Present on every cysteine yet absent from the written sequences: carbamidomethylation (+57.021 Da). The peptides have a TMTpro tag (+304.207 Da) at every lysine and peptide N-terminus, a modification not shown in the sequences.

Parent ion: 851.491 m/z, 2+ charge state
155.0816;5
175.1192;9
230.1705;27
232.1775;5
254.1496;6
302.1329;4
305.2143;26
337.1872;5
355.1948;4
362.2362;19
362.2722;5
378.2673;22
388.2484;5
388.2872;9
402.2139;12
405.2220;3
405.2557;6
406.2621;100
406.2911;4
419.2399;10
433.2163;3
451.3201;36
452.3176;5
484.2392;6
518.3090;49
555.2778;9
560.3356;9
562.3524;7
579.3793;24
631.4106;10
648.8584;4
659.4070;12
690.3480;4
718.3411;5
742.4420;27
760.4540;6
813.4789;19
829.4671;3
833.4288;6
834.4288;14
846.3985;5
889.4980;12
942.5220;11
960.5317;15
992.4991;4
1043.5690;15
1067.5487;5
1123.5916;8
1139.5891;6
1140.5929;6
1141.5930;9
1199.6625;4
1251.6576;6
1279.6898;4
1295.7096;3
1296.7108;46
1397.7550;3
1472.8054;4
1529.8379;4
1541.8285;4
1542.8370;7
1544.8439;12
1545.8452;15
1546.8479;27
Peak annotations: internal-PG at 155.0816 | internal-PGV at 254.1496 | internal-TEA at 302.1329 | tag ion at 305.2143 | internal-PGVT at 355.1948 | a1 at 378.2673 | b1 at 406.2621 | y1 at 451.3201 | internal-PGVTE at 484.2392 | internal-PGVTEA at 555.2778 | b3 at 560.3356 | y2-NH3 at 562.3524 | y2 at 579.3793 | a4 at 631.4106 | y9²⁺ at 648.8584 | b4 at 659.4070 | y3 at 742.4420 | b5 at 760.4540 | y4 at 813.4789 | b6 at 889.4980 | y5 at 942.5220 | b7 at 960.5317 | y6 at 1043.5690 | b8 at 1123.5916 | y8 at 1199.6625 | b9 at 1251.6576 | y9-NH3 at 1279.6898 | y9 at 1296.7108
Peptide: TPGVTEAYQK, 99%
Chemical formula: C64[13C]14H126N14[15N]4O23
Intensity explained: 59%
Bond coverage: 9 of 9
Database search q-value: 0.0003
Observed mass: 1700.967 Da

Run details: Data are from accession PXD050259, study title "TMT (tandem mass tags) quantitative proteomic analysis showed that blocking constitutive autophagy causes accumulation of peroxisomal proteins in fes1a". Material from Arabidopsis thaliana was analysed. The sample: material: seedlings; medium: MS solid medium. Digestion of the proteins employed trypsin. Spectra were acquired by HCD fragmentation; the instrument was Q Exactive HF.